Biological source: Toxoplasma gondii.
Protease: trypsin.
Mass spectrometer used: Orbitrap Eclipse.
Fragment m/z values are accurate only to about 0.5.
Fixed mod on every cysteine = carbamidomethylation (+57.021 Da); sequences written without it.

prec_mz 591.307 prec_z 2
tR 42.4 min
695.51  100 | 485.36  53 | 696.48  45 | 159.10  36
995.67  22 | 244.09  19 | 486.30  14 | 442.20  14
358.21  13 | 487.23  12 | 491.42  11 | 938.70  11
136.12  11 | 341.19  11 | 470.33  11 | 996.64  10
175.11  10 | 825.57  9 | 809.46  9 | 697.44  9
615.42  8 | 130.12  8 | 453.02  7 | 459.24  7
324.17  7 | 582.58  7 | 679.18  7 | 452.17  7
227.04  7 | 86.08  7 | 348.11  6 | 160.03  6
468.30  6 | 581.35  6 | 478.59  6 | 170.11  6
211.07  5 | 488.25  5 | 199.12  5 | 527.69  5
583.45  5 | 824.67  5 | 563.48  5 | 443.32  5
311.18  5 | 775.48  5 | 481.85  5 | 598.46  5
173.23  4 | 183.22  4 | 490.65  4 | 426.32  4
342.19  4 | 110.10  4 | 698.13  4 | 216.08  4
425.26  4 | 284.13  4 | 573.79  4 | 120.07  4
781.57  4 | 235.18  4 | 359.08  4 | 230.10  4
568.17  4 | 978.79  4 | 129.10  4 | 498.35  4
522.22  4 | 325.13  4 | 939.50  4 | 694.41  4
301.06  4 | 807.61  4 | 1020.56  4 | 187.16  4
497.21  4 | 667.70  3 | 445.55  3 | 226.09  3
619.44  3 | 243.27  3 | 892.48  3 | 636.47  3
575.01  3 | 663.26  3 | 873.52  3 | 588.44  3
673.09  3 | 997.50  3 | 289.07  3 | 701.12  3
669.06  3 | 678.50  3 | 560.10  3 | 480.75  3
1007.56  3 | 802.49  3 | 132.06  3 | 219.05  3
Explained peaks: 175.11 is y1, 485.36 is y4, 598.46 is y5, 695.51 is y6, 938.70 is y8, 995.67 is y9, 244.09 is b2, 358.21 is b3, 487.23 is b4, 697.44 is b6, 1007.56 is b9, 468.30 is y4-17, 678.50 is y6-17, 226.09 is b2-18, 341.19 is b3-17, 459.24 is a4, 86.08 is immonium L/I, 359.08 is b3 M+1, 486.30 is y4 M+1, 696.48 is y6 M+1, 939.50 is y8 M+1, 996.64 is y9 M+1
Candidates, best first:
#1 WGNEPIPVNR, probability 99%
Intensity explained: 47%
Bonds covered: 7 of 9
Protein: Uncharacterized protein (TGME49_223040, S8FBB2)
Precursor neutral mass: 1180.599 Da